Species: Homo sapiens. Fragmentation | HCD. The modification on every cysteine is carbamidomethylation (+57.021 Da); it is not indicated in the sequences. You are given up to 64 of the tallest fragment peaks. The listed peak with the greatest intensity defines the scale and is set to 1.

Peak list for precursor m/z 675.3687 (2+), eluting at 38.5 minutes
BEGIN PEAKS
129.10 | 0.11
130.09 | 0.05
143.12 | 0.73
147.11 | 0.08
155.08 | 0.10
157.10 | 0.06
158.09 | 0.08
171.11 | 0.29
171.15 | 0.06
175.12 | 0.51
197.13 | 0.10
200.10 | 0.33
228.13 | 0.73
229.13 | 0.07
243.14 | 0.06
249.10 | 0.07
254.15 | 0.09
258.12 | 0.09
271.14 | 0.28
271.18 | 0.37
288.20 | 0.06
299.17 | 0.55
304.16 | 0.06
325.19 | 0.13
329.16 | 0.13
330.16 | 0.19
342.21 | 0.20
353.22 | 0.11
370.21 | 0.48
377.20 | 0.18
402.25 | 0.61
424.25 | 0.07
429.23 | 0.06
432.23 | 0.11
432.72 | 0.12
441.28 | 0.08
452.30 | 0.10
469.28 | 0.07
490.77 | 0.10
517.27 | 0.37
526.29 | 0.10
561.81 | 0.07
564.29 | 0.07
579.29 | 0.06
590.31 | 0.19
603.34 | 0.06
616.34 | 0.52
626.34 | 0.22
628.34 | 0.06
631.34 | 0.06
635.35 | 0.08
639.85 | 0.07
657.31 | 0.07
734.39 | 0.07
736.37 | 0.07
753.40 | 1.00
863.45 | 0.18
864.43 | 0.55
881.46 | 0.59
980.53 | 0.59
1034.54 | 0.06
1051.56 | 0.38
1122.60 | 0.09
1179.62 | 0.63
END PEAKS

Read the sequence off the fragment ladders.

Precursor m/z = 675.3687, charge = 2+, neutral mass = 1348.723 Da.

In the y series, reading runs from the C-terminus and begins at water plus a proton (19.018):
y1 175.12: +156.10 = R
y2 288.20: +113.08 = L/I
y3 402.25: +114.05 = N
y4 517.27: +115.02 = D
y5 616.34: +99.07 = V
y6 753.40: +137.06 = H
y7 881.46: +128.06 = Q
y8 980.53: +99.07 = V
y9 1051.56: +71.03 = A
y10 1122.60: +71.04 = A
y11 1179.62: +57.02 = G
Last y ion to whole peptide (MH+): 170.11 = a gap that could be A + V, or G + L/I

b series, N-terminal residue first, counted from a proton (1.007):
b2 171.11: +170.10 = a gap that could be A + V, or G + L/I
b3 228.13: +57.02 = G
b4 299.17: +71.04 = A
b5 370.21: +71.04 = A
b6 469.28: +99.07 = V
b8 734.39: +265.11 = a gap that could be H + Q

Putting the steps together: [170.10]GAAVQHVDNLR. This is not a full sequence. L is written for L/I.

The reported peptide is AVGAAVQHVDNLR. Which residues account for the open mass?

AV weighs 170.106, for the gap of 170.10.
The peptide's calculated mass is 1348.721 Da.

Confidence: high
Annotation: 753.40 (y6); 143.12 (a2); 228.13 (b3); 1179.62 (y11); 402.25 (y3); 881.46 (y7); 980.53 (y8); 299.17 (b4); 864.43 (y7-NH3); 616.34 (y5); 175.12 (y1); 370.21 (b5); 1051.56 (y9); 517.27 (y4); 271.18 (y2-NH3); 200.10 (internal GAA); 171.11 (b2); 342.21 (a5); 590.31 (y11++); 377.20 (y6++); 863.45 (y7-H2O); 432.72 (y7-NH3++); 129.10 (internal VG-CO); 432.23 (y7-H2O++); 526.29 (y9++); 490.77 (y8++); 1122.60 (y10); 441.28 (a6); 158.09 (y1-NH3); 561.81 (y10++); 469.28 (b6); 734.39 (b8); 736.37 (y6-NH3); 639.85 (y12++); 288.20 (y2); 631.34 (y12-NH3++); 157.10 (internal VG); 1034.54 (y9-NH3)